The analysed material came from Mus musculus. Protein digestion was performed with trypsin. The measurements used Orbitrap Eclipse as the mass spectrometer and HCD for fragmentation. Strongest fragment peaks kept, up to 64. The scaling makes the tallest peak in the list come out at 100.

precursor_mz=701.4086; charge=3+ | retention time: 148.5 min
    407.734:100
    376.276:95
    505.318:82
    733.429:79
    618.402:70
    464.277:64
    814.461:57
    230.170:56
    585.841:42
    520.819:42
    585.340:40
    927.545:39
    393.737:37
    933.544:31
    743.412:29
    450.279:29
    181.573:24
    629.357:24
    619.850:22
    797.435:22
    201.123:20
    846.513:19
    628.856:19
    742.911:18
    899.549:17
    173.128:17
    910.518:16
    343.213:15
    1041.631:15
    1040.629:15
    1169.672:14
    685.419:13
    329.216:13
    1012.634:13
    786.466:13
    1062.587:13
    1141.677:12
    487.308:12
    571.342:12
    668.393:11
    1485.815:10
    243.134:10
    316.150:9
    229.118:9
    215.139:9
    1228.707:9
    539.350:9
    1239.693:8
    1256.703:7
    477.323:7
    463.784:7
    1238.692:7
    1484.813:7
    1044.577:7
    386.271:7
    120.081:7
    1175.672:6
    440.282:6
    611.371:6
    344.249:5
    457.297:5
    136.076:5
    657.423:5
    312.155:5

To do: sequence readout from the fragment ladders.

In neutral form, the 3+ precursor at m/z 701.4086 has a mass of 2101.204 Da.

y series | from C-terminus | start H2O + H+ (19.018):
y1 376.276: +357.258 = K(+229.16)
y2 505.318: +129.042 = E
y3 618.402: +113.084 = L/I
y4 733.429: +115.027 = D
y5 846.513: +113.084 = L/I
y6 933.544: +87.031 = S
y7 1062.587: +129.043 = E
y8 1175.672: +113.085 = L/I
Final y -> MH+: 926.54 = an unassigned stretch

b series, read from the N-terminus, beginning at a proton (1.007):
b1 386.271: +385.264 = R with the terminal +229.16
b? 685.419: +299.148 = a gap consistent with L/I + W
b? 814.461: +129.042 = E
b? 927.545: +113.084 = L/I
b? 1040.629: +113.084 = L/I
b? 1169.672: +129.043 = E
b? 1256.703: +87.031 = S
b? 1484.813: +228.110 = a gap consistent with D + L/I, or E + V, or M + P
Spacing between the final b ion and MH+ minus water: 599.39 = an unassigned stretch

These singly charged ions give only part of the sequence: [+229.1629]-R<gap 299.148>ELLESLDLEK[+229.1629]. L = Leu or Ile.

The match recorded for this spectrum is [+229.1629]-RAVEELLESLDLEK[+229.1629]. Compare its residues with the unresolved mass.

The gap of 299.148 is AVE, calculated 299.148.
Total: 2101.204 Da calculated, 2101.204 Da from the precursor.

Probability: 99%
Fragment assignments:
ion	m/z
int(SL-CO)	173.128
int(SL)	201.123
int(EL-CO)	215.139
int(VE)	229.118
cleaved tag	230.170
int(EL)	243.134
int(SLD)	316.150
b4 2+	343.213
y1	376.276
b1	386.271
b5 2+	407.734
b2-NH3	440.282
b6 2+	464.277
y2-H2O	487.308
y2	505.318
b7 2+	520.819
b3-NH3	539.350
b8 2+	585.340
b8 2+ 13C	585.841
y3	618.402
b9-H2O 2+	619.850
b9 2+	628.856
b9 2+ 13C	629.357
a4	657.423
b4-NH3	668.393
b4	685.419
y4	733.429
b11 2+	742.911
b11 2+ 13C	743.412
a5	786.466
b5-NH3	797.435
b5	814.461
y5	846.513
a6	899.549
b6-NH3	910.518
b6	927.545
y6	933.544
a7	1012.634
b7	1040.629
b7 13C	1041.631
y7-H2O	1044.577
y7	1062.587
a8	1141.677
b8	1169.672
y8	1175.672
a9	1228.707
b9-H2O	1238.692
b9-H2O 13C	1239.693
b9	1256.703
b11	1484.813
b11 13C	1485.815